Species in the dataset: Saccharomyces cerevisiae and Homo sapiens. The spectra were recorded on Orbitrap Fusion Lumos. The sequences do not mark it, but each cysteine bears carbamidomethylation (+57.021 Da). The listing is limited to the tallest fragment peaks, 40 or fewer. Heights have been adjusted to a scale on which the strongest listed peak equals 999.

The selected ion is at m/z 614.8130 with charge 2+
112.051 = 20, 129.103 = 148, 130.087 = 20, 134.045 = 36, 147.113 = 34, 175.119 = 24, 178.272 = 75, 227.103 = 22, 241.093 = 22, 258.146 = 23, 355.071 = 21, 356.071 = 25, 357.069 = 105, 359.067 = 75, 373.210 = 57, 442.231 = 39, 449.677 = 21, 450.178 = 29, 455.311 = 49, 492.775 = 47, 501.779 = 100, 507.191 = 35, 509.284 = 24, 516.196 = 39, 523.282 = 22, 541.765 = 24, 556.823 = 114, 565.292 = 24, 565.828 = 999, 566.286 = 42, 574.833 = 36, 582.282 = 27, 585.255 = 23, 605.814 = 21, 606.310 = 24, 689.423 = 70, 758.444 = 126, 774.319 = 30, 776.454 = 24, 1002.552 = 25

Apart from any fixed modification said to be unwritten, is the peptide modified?
Yes. Mods: phosphorylation on S7.

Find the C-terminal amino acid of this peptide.
Lysine, written K.

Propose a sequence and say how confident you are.
LGKRPHS[+79.9663]PEK
Confidence in the match: confident, 99%

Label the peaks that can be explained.
565.828 parent-H3PO4 2+; 129.103 y1-H2O; 758.444 b7-H3PO4; 689.423 b6; 373.210 y3; 455.311 b4; 492.775 b9-H3PO4 2+; 442.231 y4-H3PO4; 147.113 y1; 774.319 y6; 541.765 b9 2+; 606.310 parent-H2O 2+ 13C; 509.284 y9-H3PO4 2+; 258.146 y2-H2O; 227.103 int(PE); 605.814 parent-H2O 2+; 130.087 y1-NH3